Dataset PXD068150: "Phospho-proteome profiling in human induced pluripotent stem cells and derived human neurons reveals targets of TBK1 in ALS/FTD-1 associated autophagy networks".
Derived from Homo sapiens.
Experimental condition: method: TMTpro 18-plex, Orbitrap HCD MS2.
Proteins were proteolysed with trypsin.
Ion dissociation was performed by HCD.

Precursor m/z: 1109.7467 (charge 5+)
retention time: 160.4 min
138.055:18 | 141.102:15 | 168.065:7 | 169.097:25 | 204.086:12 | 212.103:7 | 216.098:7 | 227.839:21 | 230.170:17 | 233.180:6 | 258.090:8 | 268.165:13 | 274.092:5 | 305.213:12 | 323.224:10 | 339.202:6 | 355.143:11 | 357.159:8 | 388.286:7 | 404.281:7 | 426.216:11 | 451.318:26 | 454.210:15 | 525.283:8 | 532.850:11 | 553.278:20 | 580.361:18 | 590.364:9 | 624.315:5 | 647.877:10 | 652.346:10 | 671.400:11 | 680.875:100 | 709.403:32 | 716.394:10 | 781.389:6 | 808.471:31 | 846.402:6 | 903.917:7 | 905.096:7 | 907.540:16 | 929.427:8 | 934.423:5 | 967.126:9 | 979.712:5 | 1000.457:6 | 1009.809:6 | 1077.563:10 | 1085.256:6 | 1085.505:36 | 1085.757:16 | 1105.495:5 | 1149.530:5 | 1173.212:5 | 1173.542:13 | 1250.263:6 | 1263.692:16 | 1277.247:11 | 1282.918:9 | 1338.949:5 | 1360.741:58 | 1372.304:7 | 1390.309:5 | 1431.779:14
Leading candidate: (tmtpro)-VK(tmtpro)LDDDS(ph)DDDEESK(tmtpro)EGQESSSSAANTNPAVAPPC(cam)VVVEEK(tmtpro)
How sure: likely, 80%
Runners-up: none
Peak assignments: 680.875 = y9++ | 1360.741 = y9 | 709.403 = y3 | 808.471 = y4 | 451.318 = y1 | 169.097 = PA internal | 553.278 = PPC(cam)VV internal | 580.361 = y2 | 1263.692 = y8 | 907.540 = y5 | 454.210 = PPC(cam)V internal | 141.102 = PA-CO internal | 1431.779 = y10 | 268.165 = PAV internal | 1173.542 = b24+++ isotope | 305.213 = cleaved tag | 355.143 = PPC(cam) internal | 532.850 = b4++ | 647.877 = b6++ | 652.346 = PPC(cam)VVV internal | 716.394 = y10++ | 1282.918 = b27+++ | 590.364 = b5++ | 357.159 = PC(cam)V internal | 258.090 = PC(cam) internal | 216.098 = NT internal | 404.281 = b1 | 212.103 = NP internal | 903.917 = b10++ | 905.096 = b15+++ | 1009.809 = b18+++ | 846.402 = b9++ | 339.202 = PAVA internal | 1149.530 = b23+++ | 1338.949 = b29+++ | 1173.212 = b24+++